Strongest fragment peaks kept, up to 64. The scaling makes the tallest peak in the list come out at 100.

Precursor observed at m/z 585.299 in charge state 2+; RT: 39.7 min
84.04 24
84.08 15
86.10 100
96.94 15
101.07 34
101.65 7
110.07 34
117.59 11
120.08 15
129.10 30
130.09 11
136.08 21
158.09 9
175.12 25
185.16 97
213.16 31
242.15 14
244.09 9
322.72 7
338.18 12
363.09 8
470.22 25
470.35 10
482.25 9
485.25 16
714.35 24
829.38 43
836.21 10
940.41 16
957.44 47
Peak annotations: 84.04 is Imm-Q-NH3, 86.10 is Imm-L/I, 101.07 is Imm-Q, 120.08 is Imm-F, 136.08 is Imm-Y, 158.09 is y1-NH3, 175.12 is y1, 185.16 is a2, 213.16 is b2, 242.15 is internal LQ, 244.09 is internal QD, 338.18 is y2, 470.22 is y7-H2O^2+, 485.25 is y3, 714.35 is y5, 829.38 is y6, 940.41 is y7-NH3, 957.44 is y7
Top candidate: VLQDQTFYR (prob. 0.99)
Elemental formula: C53H80N14O16
Calculated mass: 1168.5877 Da
Intensity explained: 77%
Bond coverage: 6 of 8
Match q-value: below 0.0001

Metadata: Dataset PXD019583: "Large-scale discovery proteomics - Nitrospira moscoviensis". Sample: Nitrospira moscoviensis. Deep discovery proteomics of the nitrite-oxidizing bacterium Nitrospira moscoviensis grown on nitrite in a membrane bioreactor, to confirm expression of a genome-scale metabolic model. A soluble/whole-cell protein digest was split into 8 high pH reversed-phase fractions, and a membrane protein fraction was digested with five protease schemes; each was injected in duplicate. Conditions of this sample: run type: fraction series; strain: M-1; genome: NZ_CP011801.1; material: cells; medium: NOB mineral salts medium with nitrite; setting: membrane bioreactor, steady state; extract: soluble protein fraction, high pH reversed-phase fractionated; fraction: high pH fraction 8. The digestion used trypsin. Spectra were acquired on Q Exactive.